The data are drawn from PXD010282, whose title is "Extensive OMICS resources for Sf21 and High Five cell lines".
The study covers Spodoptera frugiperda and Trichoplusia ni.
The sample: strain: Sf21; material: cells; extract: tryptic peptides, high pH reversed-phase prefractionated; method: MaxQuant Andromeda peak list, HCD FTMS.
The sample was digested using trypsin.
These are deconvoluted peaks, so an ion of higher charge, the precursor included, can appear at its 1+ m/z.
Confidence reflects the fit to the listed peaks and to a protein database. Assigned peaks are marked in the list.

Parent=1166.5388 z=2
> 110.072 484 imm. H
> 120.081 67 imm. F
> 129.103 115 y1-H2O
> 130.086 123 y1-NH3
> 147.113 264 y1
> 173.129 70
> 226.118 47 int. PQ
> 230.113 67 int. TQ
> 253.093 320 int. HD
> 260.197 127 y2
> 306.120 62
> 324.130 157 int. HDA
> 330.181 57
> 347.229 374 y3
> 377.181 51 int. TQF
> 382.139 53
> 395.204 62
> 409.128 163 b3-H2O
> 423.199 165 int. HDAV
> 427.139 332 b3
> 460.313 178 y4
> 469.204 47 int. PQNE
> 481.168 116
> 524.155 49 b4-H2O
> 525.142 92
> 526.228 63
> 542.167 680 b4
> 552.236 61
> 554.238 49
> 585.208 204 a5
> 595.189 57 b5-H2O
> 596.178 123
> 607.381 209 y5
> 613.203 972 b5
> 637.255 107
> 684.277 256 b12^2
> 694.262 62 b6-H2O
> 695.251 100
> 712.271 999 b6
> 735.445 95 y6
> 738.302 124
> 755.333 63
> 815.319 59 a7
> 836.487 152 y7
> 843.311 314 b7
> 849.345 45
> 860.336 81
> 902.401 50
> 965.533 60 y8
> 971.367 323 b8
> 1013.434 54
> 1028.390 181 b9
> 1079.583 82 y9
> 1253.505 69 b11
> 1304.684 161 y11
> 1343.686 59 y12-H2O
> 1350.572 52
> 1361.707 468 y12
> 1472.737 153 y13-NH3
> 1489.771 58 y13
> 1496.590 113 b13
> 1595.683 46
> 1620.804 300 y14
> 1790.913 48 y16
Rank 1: C[Carbamidomethyl]EHDAVMQGPQNETQFLSIK - near certain
Modified residues: carbamidomethylation on C1; Chemical formula: C98H154N28O34S2; Calculated mass: 2331.0624 Da; Precursor error: +0.3 ppm; Matched intensity: 86%; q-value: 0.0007